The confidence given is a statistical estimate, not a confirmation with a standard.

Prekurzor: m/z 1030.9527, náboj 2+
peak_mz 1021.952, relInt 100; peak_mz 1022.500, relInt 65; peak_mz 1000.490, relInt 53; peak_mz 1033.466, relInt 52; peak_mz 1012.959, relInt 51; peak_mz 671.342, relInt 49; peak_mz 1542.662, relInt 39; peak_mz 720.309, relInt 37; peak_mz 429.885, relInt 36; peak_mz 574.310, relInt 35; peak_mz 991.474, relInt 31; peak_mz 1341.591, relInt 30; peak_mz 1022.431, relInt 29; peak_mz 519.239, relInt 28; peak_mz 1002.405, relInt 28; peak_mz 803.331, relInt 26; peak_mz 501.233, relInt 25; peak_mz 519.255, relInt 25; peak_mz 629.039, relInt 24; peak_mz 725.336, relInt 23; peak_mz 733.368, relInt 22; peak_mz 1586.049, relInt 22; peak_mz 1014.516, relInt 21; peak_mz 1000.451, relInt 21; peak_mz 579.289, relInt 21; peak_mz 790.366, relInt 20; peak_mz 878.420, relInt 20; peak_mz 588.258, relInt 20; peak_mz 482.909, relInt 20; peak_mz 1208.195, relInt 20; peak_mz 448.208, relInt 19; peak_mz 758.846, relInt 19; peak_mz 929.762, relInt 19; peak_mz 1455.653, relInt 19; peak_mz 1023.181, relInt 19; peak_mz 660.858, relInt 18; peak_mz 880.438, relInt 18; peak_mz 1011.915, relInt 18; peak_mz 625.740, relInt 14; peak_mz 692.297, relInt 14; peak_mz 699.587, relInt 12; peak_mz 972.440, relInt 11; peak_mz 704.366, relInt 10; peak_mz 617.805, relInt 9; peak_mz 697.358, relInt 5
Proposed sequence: SSTATASNTSQM(+15.99)SSEVDSVR
Probability correct: 0.90
Molecular formula: C78H133N25O38S
Error: -2.7 ppm
Cleavages seen: 6 of 19
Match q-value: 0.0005
Annotated peaks:
mz,ion
1021.952,parent-H2O++
1542.662,y14
720.309,b8
1341.591,y12
1022.431,parent-NH3++
519.239,b6
501.233,b6-H2O
878.420,y8
588.258,b7-H2O
448.208,b5
1455.653,y13
704.366,y6

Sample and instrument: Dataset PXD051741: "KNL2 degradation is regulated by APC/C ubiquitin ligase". The sample was taken from Arabidopsis thaliana. Conditions of this sample: extract: IgG bead affinity purification, in-gel tryptic digest. For digestion, trypsin was used. Instrument: maXis.